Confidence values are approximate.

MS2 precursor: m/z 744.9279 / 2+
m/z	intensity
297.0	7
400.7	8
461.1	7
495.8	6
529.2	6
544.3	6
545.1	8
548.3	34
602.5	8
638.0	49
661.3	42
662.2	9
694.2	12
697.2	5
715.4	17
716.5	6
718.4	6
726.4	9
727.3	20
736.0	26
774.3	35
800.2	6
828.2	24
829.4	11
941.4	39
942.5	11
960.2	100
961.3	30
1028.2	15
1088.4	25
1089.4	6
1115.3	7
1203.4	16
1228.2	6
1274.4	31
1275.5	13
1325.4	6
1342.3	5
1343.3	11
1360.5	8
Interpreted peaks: 461.1 (y4), 548.3 (y5), 661.3 (y6), 774.3 (y7), 960.2 (y8), 1088.4 (y9), 545.1 (y9²⁺), 1203.4 (y10), 602.5 (y10²⁺), 1274.4 (y11), 638.0 (y11²⁺), 694.2 (y12²⁺), 400.7 (b4), 529.2 (b5), 828.2 (b7), 941.4 (b8), 1028.2 (b9), 1115.3 (b10), 1228.2 (b11), 1342.3 (b12), 697.2 (b6-H2O), 1325.4 (b12-NH3), 800.2 (a7), 736.0 (precursor-H2O²⁺), 662.2 (y6 iso1), 942.5 (b8 iso1), 961.3 (y8 iso1), 1089.4 (y9 iso1), 1275.5 (y11 iso1)
Proposed peptide: TIADKWILSSLNK
Estimated probability: 99%
Alternatives: none
Theoretical neutral mass: 1487.8348 Da | Error: +4.3 ppm | Explained intensity: 85% | From protein: Valine--tRNA ligase (valS, A0A2T5IR62) | Order not shown by the fragments: none

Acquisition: This sample is of Trichococcus patagoniensis origin. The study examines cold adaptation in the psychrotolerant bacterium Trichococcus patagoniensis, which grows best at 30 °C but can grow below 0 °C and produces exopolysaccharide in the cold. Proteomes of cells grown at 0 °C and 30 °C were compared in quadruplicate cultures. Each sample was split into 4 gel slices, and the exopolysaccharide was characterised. Conditions of this sample: strain: DSM 18806T; material: cells; treatment: growth at 30 °C; extract: French press lysate, in-gel tryptic digest; fraction: gel slice a. For digestion, trypsin was used. MS instrument: LTQ Orbitrap | fragmentation: CID. The fragment scans are low resolution (about ±0.5 m/z).